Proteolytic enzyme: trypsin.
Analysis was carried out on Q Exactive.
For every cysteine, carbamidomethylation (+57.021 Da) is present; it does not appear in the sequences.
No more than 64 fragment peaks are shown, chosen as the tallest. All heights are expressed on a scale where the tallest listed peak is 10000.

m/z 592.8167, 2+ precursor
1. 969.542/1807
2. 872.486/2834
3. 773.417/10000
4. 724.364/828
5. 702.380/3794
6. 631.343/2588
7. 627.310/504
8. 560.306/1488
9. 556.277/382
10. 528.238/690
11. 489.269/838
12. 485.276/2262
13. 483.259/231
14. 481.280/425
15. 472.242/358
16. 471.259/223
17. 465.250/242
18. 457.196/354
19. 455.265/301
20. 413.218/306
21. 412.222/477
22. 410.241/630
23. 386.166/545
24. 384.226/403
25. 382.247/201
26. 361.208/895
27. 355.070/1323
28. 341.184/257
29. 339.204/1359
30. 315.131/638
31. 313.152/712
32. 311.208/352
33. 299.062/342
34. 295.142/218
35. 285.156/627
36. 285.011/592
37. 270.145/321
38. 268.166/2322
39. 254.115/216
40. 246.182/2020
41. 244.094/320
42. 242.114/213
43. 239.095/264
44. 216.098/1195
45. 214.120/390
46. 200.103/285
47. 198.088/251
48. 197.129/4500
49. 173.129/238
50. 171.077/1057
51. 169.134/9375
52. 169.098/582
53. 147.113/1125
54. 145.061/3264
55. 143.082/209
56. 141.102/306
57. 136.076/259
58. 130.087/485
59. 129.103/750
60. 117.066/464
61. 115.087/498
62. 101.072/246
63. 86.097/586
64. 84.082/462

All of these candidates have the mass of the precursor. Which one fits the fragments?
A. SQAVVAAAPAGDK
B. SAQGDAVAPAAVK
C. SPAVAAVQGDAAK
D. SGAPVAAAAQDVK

(D)

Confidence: very strong
Labelled peaks:
* 147.11 = y1
* 246.18 = y2
* 361.21 = y3
* 489.27 = y4
* 560.31 = y5
* 631.34 = y6
* 702.38 = y7
* 773.42 = y8
* 872.49 = y9
* 969.54 = y10
* 485.28 = y10^2+
* 145.06 = b2
* 216.10 = b3
* 313.15 = b4
* 412.22 = b5
* 483.26 = b6
* 129.10 = y1-H2O
* 130.09 = y1-NH3
* 471.26 = y4-H2O
* 472.24 = y4-NH3
* 198.09 = b3-H2O
* 295.14 = b4-H2O
* 465.25 = b6-H2O
* 117.07 = a2
* 285.16 = a4
* 384.23 = a5
* 455.27 = a6
* 115.09 = int(AA-CO)
* 141.10 = int(AP-CO)
* 143.08 = int(AA)
* 169.10 = int(AP)
* 169.13 = int(PV-CO)
* 197.13 = int(PV)
* 200.10 = int(AQ)
* 214.12 = int(AAA)
* 244.09 = int(QD)
* 268.17 = int(APV)
* 315.13 = int(AQD)
* 339.20 = int(APVA)
* 386.17 = int(AAQD)
* 410.24 = int(PVAAA)
* 481.28 = int(PVAAAA)
* 84.08 = Imm-K-NH3
* 101.07 = Imm-Q